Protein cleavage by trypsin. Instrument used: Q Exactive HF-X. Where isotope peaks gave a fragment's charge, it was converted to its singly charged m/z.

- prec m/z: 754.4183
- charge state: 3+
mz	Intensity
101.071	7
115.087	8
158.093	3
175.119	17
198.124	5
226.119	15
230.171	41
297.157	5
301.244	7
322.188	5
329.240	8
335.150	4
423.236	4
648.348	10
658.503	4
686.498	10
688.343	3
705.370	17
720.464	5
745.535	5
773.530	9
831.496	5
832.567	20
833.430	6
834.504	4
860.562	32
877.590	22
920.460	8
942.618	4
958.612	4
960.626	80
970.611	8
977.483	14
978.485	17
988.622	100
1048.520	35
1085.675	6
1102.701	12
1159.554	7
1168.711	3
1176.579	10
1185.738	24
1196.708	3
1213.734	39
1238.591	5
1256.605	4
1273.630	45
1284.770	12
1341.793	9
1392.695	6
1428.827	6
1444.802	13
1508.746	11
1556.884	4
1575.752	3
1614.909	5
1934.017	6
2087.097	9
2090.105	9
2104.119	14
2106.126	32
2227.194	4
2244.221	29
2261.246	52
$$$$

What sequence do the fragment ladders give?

From precursor m/z 754.4183 and charge 3+, the neutral mass comes to 2260.233 Da.

We read the y series from the C-terminus, starting from water plus a proton (19.018):
y1 175.119: +156.101 = R
y2 322.188: +147.069 = F
y3 423.236: +101.048 = T
y5 648.348: +225.112 = a gap that may be P + Q (this step gives no order)
y6 705.370: +57.022 = G
y7 833.430: +128.060 = Q
y8 920.460: +87.030 = S
y9 977.483: +57.023 = G
y10 1048.520: +71.037 = A
y11 1176.579: +128.059 = Q
y12 1273.630: +97.051 = P
y? 1575.752: +302.122 = an unread stretch
Whole peptide (MH+) minus the last y ion: 685.49 = a gap that may be K(+229.16) + V, after taking off the terminal +229.16 (this step gives no order)

From a start of one proton (1.007), the b ions read from the N-terminal end:
b1 329.240: +328.233 = V with the terminal +229.16
b2 686.498: +357.258 = K(+229.16)
b3 773.530: +87.032 = S
b4 860.562: +87.032 = S
b5 988.622: +128.060 = Q
b6 1085.675: +97.053 = P
b7 1213.734: +128.059 = Q
b8 1284.770: +71.036 = A
b9 1341.793: +57.023 = G
b10 1428.827: +87.034 = S
b11 1556.884: +128.057 = Q

Reading, N- to C-terminus: [TMT6plex]-VK[TMT6plex]SSQPQAGSQG[225.112 Da]TFR (unresolved stretches are given as masses).

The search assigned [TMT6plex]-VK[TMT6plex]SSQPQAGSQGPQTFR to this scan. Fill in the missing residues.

PQ accounts for the 225.112 gap (calc. 225.111).
Calculated mass 2260.233 Da; observed 2260.233 Da.

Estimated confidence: very high
Marked peaks:
y1	175.119
y2	322.188
y3	423.236
y5	648.348
y6	705.370
y7	833.430
y8	920.460
y9	977.483
y10	1048.520
y11	1176.579
y12	1273.630
y15	1575.752
b1	329.240
b2	686.498
b3	773.530
b4	860.562
b5	988.622
b6	1085.675
b7	1213.734
b8	1284.770
b9	1341.793
b10	1428.827
b11	1556.884
y1-17	158.093
y6-17	688.343
y11-17	1159.554
y12-17	1256.605
b5-18	970.611
b7-17	1196.708
a1	301.244
a2	658.503
a3	745.535
a4	832.567
a5	960.626
a7	1185.738
p	2261.246
internal-QP-28	198.124
internal-QP	226.119
internal-PQA	297.157
imm(Q)	101.071
cleaved tag	230.171